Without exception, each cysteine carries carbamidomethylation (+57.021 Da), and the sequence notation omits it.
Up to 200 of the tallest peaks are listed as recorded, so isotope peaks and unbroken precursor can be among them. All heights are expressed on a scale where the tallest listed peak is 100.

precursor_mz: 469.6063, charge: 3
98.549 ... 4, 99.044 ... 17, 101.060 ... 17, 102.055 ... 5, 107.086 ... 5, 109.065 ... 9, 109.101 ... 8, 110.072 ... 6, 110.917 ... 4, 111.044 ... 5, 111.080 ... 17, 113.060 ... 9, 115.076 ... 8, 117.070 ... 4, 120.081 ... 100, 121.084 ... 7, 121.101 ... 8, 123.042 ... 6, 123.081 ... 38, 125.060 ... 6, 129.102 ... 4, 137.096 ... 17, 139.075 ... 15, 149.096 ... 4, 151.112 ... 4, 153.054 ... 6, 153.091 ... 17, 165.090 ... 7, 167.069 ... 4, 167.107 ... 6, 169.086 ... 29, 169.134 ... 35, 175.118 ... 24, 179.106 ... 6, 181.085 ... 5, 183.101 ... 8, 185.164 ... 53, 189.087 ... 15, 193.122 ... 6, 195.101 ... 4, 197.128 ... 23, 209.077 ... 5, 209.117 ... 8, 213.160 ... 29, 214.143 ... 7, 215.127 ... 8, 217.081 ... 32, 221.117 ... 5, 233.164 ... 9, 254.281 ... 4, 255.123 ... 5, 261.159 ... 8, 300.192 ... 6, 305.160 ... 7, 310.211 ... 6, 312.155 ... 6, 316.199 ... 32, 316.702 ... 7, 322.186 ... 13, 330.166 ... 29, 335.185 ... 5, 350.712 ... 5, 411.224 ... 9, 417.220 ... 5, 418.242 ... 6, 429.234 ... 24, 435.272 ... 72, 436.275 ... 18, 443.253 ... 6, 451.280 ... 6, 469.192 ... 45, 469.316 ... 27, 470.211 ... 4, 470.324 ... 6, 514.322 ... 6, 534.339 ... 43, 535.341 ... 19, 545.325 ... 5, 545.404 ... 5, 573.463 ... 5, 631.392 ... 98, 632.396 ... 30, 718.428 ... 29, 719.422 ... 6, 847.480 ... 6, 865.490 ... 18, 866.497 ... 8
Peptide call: VLSEIFSPVLFR
ID confidence: 0.99
Competing matches: none close
Mods: none
Chemical formula: C68H107N15O17
Intensity explained: 64%
Cleavages seen: 10 of 11
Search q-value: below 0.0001
Protein: Phosphatidylinositol 3-kinase regulatory subunit alpha (Pik3r1, P26450)
Residues: 263-274
Species: Mus musculus
Order not shown by the fragments: V1-L2
Assignments: 120.081 [imm(F)], 631.392 [y5], 435.272 [y3], 185.164 [a2], 534.339 [y4], 169.134 [internal-PV-CO], 217.081 [internal-SE], 316.199 [y5 2+], 632.396 [y5 M+1], 330.166 [internal-LSE], 718.428 [y6], 213.160 [b2], 429.234 [b4], 175.118 [y1], 197.128 [internal-PV], 535.341 [y4 M+1], 865.490 [y7], 436.275 [y3 M+1], 189.087 [internal-SE-CO], 322.186 [y2], 411.224 [b4-H2O], 233.164 [internal-IF-CO], 261.159 [internal-IF], 866.497 [y7 M+1], 316.702 [y5 2+ M+1], 305.160 [y2-NH3], 121.084 [imm(F) M+1], 418.242 [y3-NH3], 310.211 [internal-PVL], 443.253 [internal-LSEI], 300.192 [b3], 847.480 [y7-H2O], 312.155 [internal-LSE-H2O], 102.055 [imm(E)], 350.712 [y6-H2O 2+]

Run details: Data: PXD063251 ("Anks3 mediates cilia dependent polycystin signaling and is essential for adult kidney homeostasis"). The sample was sourced from Mus musculus. Conditions of this sample: strain: Pkd1 flox/flox; Pax8rtTA; TetOCre; material: primary kidney cell culture; extract: anti-Anks3 immunoprecipitate, 75 kDa gel band. Proteolytic enzyme: trypsin. Measurements were performed with Q Exactive Plus as the instrument.